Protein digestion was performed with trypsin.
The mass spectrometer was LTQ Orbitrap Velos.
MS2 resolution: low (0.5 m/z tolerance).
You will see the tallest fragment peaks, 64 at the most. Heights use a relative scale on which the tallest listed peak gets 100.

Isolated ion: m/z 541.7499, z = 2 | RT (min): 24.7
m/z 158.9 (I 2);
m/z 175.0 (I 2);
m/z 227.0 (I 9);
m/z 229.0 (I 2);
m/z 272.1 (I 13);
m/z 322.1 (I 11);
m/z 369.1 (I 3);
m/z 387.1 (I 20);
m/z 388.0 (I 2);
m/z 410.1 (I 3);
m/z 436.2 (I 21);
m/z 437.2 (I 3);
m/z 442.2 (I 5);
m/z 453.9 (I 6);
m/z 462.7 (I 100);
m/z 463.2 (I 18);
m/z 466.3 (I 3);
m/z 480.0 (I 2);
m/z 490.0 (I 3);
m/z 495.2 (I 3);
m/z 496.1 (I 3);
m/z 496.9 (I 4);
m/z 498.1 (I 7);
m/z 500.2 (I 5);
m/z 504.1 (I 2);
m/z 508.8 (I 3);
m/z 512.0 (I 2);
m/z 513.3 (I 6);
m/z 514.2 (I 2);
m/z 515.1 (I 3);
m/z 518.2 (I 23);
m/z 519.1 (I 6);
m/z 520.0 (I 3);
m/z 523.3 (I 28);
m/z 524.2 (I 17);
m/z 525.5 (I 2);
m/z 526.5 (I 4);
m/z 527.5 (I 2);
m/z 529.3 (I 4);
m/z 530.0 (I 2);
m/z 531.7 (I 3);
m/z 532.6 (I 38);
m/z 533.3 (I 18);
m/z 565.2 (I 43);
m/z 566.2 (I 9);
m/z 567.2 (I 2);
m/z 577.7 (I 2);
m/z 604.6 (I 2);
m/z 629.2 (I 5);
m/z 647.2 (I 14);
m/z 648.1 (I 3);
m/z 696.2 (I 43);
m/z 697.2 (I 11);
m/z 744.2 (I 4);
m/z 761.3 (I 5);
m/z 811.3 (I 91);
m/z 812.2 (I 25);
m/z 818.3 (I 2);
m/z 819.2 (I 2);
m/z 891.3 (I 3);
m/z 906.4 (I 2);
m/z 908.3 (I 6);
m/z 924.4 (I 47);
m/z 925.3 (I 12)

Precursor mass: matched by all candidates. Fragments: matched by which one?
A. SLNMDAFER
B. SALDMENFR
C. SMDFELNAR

The answer is SALDMENFR, option B. Counting the matched b and y ions gives 4 for A, 16 for B and 3 for C.

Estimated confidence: 99%
Fragment assignments: 158.9: b2; 175.0: y1; 272.1: b3; 322.1: y2; 369.1: b4-H2O; 387.1: b4; 388.0: b4 isotope; 436.2: y3; 437.2: y3 isotope; 462.7: y7²⁺; 500.2: b5-H2O; 518.2: b5; 519.1: b5 isotope; 532.6: prec-H2O²⁺; 565.2: y4; 566.2: y4 isotope; 629.2: b6-H2O; 647.2: b6; 648.1: b6 isotope; 696.2: y5; 697.2: y5 isotope; 744.2: b7-NH3; 761.3: b7; 811.3: y6; 812.2: y6 isotope; 891.3: b8-NH3; 906.4: y7-H2O; 908.3: b8; 924.4: y7; 925.3: y7 isotope